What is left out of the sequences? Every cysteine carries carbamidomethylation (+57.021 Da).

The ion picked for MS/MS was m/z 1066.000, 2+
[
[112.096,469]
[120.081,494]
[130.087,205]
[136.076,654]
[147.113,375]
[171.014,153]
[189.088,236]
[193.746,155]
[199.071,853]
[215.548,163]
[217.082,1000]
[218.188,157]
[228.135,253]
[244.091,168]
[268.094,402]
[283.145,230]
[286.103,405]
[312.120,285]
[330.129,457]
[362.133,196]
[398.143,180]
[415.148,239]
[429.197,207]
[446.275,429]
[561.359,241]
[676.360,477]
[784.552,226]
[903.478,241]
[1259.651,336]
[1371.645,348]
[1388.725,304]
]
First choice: DTSEYFENELNITEWLK
How sure: 90%
Mods: none
Chemical formula: C96H139N21O34
Calculated monoisotopic mass: 2129.9793 Da
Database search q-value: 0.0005
Residues the ladder does not order: D1-T2, S3-F6, N8-L10, N11-I12, T13-E14, W15-L16
Identified fragments:
[
[112.096,469] unknown
[120.081,494] immonium F
[130.087,205] y1-NH3
[136.076,654] immonium Y
[147.113,375] y1
[171.014,153] unknown
[189.088,236] a2
[193.746,155] unknown
[199.071,853] b2-H2O
[215.548,163] unknown
[217.082,1000] b2
[218.188,157] unknown
[228.135,253] int. LN
[244.091,168] int. EN
[268.094,402] unknown
[283.145,230] unknown
[286.103,405] b3-H2O
[312.120,285] unknown
[330.129,457] unknown
[362.133,196] unknown
[398.143,180] unknown
[415.148,239] b4-H2O
[429.197,207] unknown
[446.275,429] y3
[561.359,241] unknown
[676.360,477] y5
[784.552,226] unknown
[903.478,241] y7
[1259.651,336] y10
[1371.645,348] unknown
[1388.725,304] y11
]

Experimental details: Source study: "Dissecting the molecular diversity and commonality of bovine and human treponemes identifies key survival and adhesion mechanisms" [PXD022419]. Experimental condition: organism: Treponema pedis; material: cell pellet. Proteins were subjected to digestion with trypsin. Spectrometer: Q Exactive.